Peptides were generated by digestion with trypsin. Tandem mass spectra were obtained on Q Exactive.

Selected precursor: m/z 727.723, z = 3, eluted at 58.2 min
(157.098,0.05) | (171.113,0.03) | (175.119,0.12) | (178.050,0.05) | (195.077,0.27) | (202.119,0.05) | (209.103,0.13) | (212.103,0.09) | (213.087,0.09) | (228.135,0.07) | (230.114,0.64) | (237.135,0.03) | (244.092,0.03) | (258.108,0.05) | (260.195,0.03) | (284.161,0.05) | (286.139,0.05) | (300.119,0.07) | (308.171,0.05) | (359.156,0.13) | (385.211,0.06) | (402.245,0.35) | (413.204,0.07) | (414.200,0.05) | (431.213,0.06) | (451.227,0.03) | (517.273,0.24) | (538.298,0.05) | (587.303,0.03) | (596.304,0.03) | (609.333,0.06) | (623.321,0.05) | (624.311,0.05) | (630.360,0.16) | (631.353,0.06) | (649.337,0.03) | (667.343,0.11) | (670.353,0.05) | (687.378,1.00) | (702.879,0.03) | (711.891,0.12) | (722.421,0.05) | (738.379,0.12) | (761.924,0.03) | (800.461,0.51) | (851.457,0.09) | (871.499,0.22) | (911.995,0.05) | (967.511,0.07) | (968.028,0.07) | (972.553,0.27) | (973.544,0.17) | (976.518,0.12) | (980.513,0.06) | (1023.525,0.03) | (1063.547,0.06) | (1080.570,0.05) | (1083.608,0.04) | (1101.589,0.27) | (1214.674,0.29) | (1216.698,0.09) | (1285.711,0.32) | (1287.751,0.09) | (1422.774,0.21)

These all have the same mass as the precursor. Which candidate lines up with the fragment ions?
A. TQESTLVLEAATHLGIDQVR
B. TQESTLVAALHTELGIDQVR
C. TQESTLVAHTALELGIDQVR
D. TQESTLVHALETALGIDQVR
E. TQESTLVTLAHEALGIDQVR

D
Matched b and y ions stand at 12 for A, 12 for B, 13 for C, 17 for D and 13 for E.

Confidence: 0.99
Identified fragments: 175.119: y1, 402.245: y3, 517.273: y4, 630.360: y5, 687.378: y6, 800.461: y7, 871.499: y8, 972.553: y9, 1101.589: y10, 1214.674: y11, 1285.711: y12, 1422.774: y13, 711.891: y13^2, 976.518: y18^2, 230.114: b2, 359.156: b3, 1080.570: b10, 670.353: y6-NH3, 702.879: y13-H2O^2, 967.511: y18-H2O^2, 212.103: b2-H2O, 213.087: b2-NH3, 1063.547: b10-NH3, 596.304: b11-H2O^2, 202.119: a2, 171.113: int(LG), 209.103: int(HA), 228.135: int(QV), 237.135: int(VH), 244.092: int(DQ), 258.108: int(QE), 286.139: int(GID), 308.171: int(VHA), 414.200: int(GIDQ), 431.213: int(ESTL), 451.227: int(HALE)